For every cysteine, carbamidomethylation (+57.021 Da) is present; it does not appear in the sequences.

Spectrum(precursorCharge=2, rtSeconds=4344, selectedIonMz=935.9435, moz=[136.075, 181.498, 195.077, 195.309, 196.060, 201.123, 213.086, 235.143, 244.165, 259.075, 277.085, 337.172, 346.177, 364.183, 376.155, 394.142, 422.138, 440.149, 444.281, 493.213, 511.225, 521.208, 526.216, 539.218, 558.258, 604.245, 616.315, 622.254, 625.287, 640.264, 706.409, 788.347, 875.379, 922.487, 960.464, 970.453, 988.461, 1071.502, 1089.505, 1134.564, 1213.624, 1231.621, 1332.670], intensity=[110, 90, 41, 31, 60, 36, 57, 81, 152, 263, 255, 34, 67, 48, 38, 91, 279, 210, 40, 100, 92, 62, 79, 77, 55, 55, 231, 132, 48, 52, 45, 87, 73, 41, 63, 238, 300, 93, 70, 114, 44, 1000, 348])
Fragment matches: 244.165 = y2; 444.281 = y4; 706.409 = y6; 922.487 = y8; 1134.564 = y10; 1231.621 = y11; 616.315 = y11(2+); 1332.670 = y12; 277.085 = b2; 440.149 = b3; 539.218 = b4; 640.264 = b5; 213.086 = b2-64; 259.075 = b2-18; 422.138 = b3-18; 521.208 = b4-18; 622.254 = b5-18; 511.225 = a4; 201.123 = int. VT; 346.177 = int. YVT-18; 364.183 = int. YVT; 526.216 = int. PPDTD; 136.075 = imm. Y
Potential peptides:
  EM[Oxidation]YVTPPDTDVYSIPK, probability 99%
Chemical formula: C84H127N17O29S
Mass error: +1.0 ppm
Taxon: Pisum sativum

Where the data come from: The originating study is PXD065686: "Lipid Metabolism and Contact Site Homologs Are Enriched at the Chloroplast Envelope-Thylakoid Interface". Sampled organism(s): Lathyrus oleraceus. Experimental condition: material: chloroplast membrane fraction; extract: sucrose gradient membrane fraction, in-gel tryptic digest. Protease used: trypsin. Spectrometer: Orbitrap Eclipse.